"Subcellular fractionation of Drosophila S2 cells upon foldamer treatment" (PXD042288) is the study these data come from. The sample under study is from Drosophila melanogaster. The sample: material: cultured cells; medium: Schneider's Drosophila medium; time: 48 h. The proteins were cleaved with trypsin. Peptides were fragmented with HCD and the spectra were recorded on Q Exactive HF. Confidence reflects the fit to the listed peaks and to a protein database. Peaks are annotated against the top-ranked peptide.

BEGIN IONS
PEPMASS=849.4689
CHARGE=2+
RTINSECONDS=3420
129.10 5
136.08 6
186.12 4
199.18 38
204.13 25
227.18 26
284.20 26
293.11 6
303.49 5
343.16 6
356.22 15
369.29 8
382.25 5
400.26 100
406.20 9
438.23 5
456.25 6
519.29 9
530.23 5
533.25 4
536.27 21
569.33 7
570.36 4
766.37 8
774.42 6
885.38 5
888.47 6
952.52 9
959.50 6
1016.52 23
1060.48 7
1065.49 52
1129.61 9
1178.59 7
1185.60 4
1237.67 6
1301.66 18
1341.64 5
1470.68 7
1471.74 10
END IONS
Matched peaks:
y1-H2O: 129.10
y2-H2O: 186.12
a2: 199.18
y2: 204.13
b2: 227.18
b3: 284.20
int GLGD: 343.16
y4-H2O: 382.25
y4: 400.26
b6: 569.33
y6: 570.36
y8: 774.42
y9: 888.47
y11-CH4SO: 952.52
y10: 959.50
y11: 1016.52
y12: 1129.61
b13: 1185.60
y14: 1301.66
y16: 1471.74
Rank 1: ILGLGDLGANGM(ox)GIPVGK
Match confidence: almost certain
Chemical formula: C74H128N20O23S
Mass error: +3.0 ppm
Matched intensity: 64%
Neutral mass: 1696.923 Da
Residues the ladder does not order: G5-D6, G11-M12, P15-V16, G17-K18